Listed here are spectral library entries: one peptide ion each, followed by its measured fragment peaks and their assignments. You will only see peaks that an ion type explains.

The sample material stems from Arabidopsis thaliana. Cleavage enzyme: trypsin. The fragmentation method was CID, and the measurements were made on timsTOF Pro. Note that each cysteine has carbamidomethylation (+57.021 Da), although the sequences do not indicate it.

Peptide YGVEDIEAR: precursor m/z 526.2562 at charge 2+
moz:246.156; i:0.36; id:y2 / moz:358.163; i:0.10; id:y6-NH3²⁺ / moz:471.255; i:0.24; id:y4-NH3 / moz:488.284; i:0.11; id:y4 / moz:714.354; i:0.16; id:y6-H2O / moz:732.364; i:1.00; id:y6 / moz:831.428; i:0.43; id:y7
ID confidence: 99%

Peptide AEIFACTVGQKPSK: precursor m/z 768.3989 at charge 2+
moz:314.173; i:0.06; id:b3 / moz:331.197; i:0.05; id:y3 / moz:459.298; i:0.05; id:y4 / moz:644.376; i:0.13; id:y6 / moz:743.460; i:0.07; id:y7 / moz:793.365; i:0.04; id:b7 / moz:844.495; i:0.11; id:y8 / moz:1004.535; i:0.08; id:y9
moz:1075.564; i:0.07; id:y10 / moz:1535.809; i:1.00; id:precursor
ID confidence: 99%